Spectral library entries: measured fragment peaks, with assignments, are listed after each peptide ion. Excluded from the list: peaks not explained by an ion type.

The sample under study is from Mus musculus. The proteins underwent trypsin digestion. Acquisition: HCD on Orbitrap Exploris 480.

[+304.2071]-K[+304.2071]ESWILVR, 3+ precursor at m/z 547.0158
158.094 16 y1-NH3
159.093 10 immonium W
175.120 100 y1
257.163 11 y2-NH3
305.216 20 tag ion
387.274 9 y3
433.787 9 b2++
477.303 16 b3++
570.345 51 b4++
626.886 36 b5++
683.430 8 b6++
686.440 10 y5
773.473 25 y6
902.517 14 y7
Conf.: high, 99%

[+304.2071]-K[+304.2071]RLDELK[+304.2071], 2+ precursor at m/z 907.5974
305.216 13 tag ion
451.324 30 y1
561.374 19 b4++
564.411 12 y2
625.894 12 b5++
675.441 8 y3-H2O
693.452 28 y3
737.525 8 b1
808.482 8 y4
893.627 13 b2
898.592 11 p-H2O++
899.084 64 p-NH3++
921.565 5 y5
978.717 6 a3
989.685 5 b3-NH3
1104.711 13 b4-NH3
1121.739 100 b4
1222.784 6 a5
1250.785 28 b5
1335.875 7 a6
1363.874 12 b6
Conf.: high, 99%

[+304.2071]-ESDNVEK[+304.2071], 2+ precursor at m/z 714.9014
305.217 69 tag ion
406.266 19 a1
434.261 93 b1
451.324 100 y1
521.295 15 b2
562.358 12 y2-H2O
580.368 78 y2
636.322 85 b3
679.437 23 y3
706.393 13 p-NH3++
750.366 96 b4
793.482 59 y4
821.439 35 a5
849.437 72 b5
908.511 14 y5
978.480 67 b6
995.548 43 y6
Conf.: high, 99%

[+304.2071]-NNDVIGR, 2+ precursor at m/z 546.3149
158.094 17 y1-NH3
175.120 65 y1
215.116 21 y2-NH3
232.142 15 y2
305.217 6 tag ion
328.200 8 y3-NH3
329.148 6 int. NDV
345.227 13 y3
391.266 4 a1
419.261 8 b1
427.270 5 y4-NH3
442.233 3 int. NDVI
444.297 100 y4
533.306 12 b2
537.801 5 p-NH3++
542.298 3 y5-NH3
559.324 8 y5
631.305 3 b3-NH3
648.333 75 b3
656.342 5 y6-NH3
673.367 7 y6
719.406 4 a4
747.402 26 b4
860.488 8 b5
917.518 3 b6
Conf.: high, 99%

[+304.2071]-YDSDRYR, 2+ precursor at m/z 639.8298
136.077 22 immonium Y
157.110 16 y1-H2O
175.121 72 y1
305.217 27 tag ion
321.159 16 y2-NH3
338.185 67 y2
468.283 18 b1
477.262 44 y3-NH3
494.288 77 y3
552.773 34 b6++
583.309 55 b2
630.824 92 p-H2O++
631.319 100 p-NH3++
678.338 43 y5-H2O
679.317 33 y5-NH3
696.348 42 y5
785.372 42 b4
Conf.: high, 99%